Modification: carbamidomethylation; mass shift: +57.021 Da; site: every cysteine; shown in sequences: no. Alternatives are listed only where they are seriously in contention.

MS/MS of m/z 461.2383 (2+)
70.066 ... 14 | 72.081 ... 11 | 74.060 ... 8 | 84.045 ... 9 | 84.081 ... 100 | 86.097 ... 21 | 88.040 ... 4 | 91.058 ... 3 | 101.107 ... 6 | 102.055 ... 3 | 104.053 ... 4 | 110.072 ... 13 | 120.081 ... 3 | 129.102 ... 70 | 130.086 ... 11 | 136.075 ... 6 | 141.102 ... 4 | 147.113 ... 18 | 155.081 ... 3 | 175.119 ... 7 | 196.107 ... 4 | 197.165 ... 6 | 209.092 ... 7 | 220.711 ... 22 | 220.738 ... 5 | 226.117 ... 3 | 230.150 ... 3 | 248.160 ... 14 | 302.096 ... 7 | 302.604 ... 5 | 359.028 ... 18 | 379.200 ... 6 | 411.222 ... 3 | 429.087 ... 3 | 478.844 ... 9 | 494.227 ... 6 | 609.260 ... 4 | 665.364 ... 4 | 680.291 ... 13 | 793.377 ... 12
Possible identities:
#1 KLADDMTK (0.99)
Mods: none
Chemical formula: C38H68N10O14S
Monoisotopic mass: 920.4637 Da
Mass error: -1.8 ppm
Bond coverage: 7 of 7
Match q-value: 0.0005
Protein match: Plasmodium RESA N-terminal domain-containing protein (PF3D7_0532300, Q8I3F1)
Residues: 288-295
Precursor neutral mass: 920.462 Da
Order taken from the database: none
Annotated peaks:
147.113,y1
248.160,y2
379.200,y3
494.227,y4
609.260,y5
680.291,y6
793.377,y7
129.102,y1-H2O
130.086,y1-NH3
230.150,y2-H2O
411.222,b4-NH3
101.107,a1
302.096,internal ADD
74.060,T immonium
84.081,K-NH3 immonium
86.097,L/I immonium
88.040,D immonium
104.053,M immonium

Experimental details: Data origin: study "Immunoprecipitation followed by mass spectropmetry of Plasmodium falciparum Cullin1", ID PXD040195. The sample derives from Plasmodium falciparum 3D7. Experimental condition: material: parasite lysate (asexual erythrocytic stages); genotype: PfCullin-1 GFP knock-in; treatment: GFP-Trap immunoprecipitation; time: asynchronous culture; medium: RPMI 1640-albumax with human erythrocytes; extract: GFP-Trap eluate, in-gel tryptic digest. Digest: trypsin. Instrument: Q Exactive HF (fragmentation by HCD).